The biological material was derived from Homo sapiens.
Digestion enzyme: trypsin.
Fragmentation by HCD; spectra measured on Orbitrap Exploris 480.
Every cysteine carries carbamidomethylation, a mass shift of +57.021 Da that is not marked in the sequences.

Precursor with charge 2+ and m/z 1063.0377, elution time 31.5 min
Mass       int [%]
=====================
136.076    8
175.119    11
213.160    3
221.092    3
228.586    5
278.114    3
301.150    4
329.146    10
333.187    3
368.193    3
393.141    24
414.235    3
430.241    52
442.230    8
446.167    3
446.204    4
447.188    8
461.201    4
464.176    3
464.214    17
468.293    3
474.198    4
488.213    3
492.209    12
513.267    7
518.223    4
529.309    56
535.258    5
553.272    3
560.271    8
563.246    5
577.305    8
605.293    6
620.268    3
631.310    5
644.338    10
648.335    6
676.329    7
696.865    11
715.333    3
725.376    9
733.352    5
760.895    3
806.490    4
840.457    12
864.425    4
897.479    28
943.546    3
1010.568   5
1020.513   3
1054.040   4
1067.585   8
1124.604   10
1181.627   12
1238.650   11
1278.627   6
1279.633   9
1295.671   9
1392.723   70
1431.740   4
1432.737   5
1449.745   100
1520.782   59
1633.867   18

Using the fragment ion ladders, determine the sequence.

Neutral precursor mass: 2124.061 Da, from m/z 1063.0377 at charge 2+.

The y ladder begins at 19.018 (water plus a proton) and is read from the C-terminus:
y1 175.119: +156.101 = R
y3 333.187: +158.068 = a gap, perhaps A + S, or G + T
y4 430.241: +97.054 = P
y5 529.309: +99.068 = V
y6 644.338: +115.029 = D
y8 840.457: +196.119 = a gap, perhaps P + V
y9 897.479: +57.022 = G
y10 1010.568: +113.089 = L/I
y11 1067.585: +57.017 = G
y12 1124.604: +57.019 = G
y13 1181.627: +57.023 = G
y14 1238.650: +57.023 = G
y15 1295.671: +57.021 = G
y16 1392.723: +97.052 = P
y17 1449.745: +57.022 = G
y18 1520.782: +71.037 = A
y19 1633.867: +113.085 = L/I
Difference between MH+ and the last y ion: 491.20 = unidentified residues

Beginning at a proton (1.007), read the b ions from the N-terminus:
b2 221.092: +220.085 = a gap, perhaps G + Y
b3 278.114: +57.022 = G
b4 393.141: +115.027 = D
b5 492.209: +99.068 = V
b6 605.293: +113.084 = L/I
b7 676.329: +71.036 = A
b8 733.352: +57.023 = G

These steps get as far as (220.085 Da)GDVLAGPGGGGGLG(196.119 Da)DVP(158.068 Da)R, leaving the gaps open. L is written for L/I.

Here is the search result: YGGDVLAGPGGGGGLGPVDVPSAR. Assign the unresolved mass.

YG weighs 220.085, for the gap of 220.085.
PV weighs 196.121, for the gap of 196.119.
SA weighs 158.069, for the gap of 158.068.
Total: 2124.060 Da calculated, 2124.061 Da from the precursor.

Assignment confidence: 0.99
Annotation:
136.076 imm Y
175.119 y1
213.160 int. VL
221.092 b2
278.114 b3
329.146 int. GGDV
333.187 y3
393.141 b4
430.241 y4
464.214 a5
474.198 b5-H2O
492.209 b5
529.309 y5
605.293 b6
644.338 y6
648.335 y15++
676.329 b7
696.865 y16++
725.376 y17++
733.352 b8
760.895 y18++
840.457 y8
897.479 y9
1010.568 y10
1054.040 precursor-H2O++
1067.585 y11
1124.604 y12
1181.627 y13
1238.650 y14
1295.671 y15
1392.723 y16
1431.740 y17-H2O
1432.737 y17-H2O M+1
1449.745 y17
1520.782 y18
1633.867 y19